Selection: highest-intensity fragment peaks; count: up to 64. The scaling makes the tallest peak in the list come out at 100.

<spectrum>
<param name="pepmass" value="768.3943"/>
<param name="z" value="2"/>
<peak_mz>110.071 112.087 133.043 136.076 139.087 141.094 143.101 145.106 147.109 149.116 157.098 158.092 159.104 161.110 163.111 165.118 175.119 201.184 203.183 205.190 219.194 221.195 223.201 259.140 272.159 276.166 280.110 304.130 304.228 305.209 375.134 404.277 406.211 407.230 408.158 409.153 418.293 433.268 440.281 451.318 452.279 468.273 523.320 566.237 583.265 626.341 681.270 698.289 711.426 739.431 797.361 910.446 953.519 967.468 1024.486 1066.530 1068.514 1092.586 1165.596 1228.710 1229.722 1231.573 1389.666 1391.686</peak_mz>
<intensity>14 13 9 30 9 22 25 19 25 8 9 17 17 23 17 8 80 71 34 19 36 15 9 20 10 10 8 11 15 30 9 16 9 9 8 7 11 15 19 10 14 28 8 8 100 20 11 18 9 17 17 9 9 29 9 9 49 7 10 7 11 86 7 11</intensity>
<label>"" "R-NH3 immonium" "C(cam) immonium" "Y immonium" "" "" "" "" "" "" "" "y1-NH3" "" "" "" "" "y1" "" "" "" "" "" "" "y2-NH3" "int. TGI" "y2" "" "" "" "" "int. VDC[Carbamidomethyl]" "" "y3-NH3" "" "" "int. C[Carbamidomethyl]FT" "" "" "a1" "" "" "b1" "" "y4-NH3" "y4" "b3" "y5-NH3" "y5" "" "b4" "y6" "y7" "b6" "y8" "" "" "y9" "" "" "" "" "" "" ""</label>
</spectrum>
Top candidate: [iTRAQ8plex]-YTGIVDC[Carbamidomethyl]FTR (confidence 99%)
Monoisotopic mass: 1534.7757 Da; Bonds covered: 8 of 9; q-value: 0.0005; Protein match: ADP/ATP translocase (PTTT1_LOCUS19544, A0A8J9X2W8); Protein's organism: Phaeodactylum tricornutum

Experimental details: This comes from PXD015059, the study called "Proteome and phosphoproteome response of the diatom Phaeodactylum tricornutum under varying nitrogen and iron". Sample from Phaeodactylum tricornutum. The sample: material: cells. The proteins underwent trypsin digestion. Source instrument: LTQ Orbitrap Velos.